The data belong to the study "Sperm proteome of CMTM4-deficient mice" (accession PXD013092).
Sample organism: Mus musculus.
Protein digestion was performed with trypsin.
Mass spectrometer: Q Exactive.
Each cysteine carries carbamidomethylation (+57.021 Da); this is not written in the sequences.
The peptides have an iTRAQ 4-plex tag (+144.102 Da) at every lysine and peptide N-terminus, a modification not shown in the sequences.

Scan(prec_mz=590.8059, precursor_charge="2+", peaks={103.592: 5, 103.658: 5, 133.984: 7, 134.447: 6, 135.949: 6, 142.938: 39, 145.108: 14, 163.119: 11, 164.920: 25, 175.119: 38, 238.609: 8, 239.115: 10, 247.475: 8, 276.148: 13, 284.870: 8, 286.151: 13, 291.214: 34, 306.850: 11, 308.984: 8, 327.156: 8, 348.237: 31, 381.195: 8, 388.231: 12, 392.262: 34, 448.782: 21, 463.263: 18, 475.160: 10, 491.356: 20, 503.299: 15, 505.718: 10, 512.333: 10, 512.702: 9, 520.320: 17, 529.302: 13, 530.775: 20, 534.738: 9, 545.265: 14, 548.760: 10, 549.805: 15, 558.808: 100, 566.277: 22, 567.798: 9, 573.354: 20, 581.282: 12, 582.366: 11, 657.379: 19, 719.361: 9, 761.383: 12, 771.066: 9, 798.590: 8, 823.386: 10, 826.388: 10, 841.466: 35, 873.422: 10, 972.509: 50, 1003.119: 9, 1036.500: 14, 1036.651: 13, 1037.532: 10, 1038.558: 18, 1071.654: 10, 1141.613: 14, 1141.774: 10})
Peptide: MM(+15.99)THQTK
Estimated confidence: 0.80
Other possibilities: M(+15.99)MTHQTK 0.10
Same sequence; the site is what is uncertain.
Observed mass: 1179.597 Da
Peak labels, taking the likeliest candidate:
145.108 → tag ion
276.148 → b1
291.214 → y1
392.262 → y2
503.299 → y3-NH3
520.320 → y3
558.808 → p-CH4SO^2+
657.379 → y4
841.466 → y6-CH4SO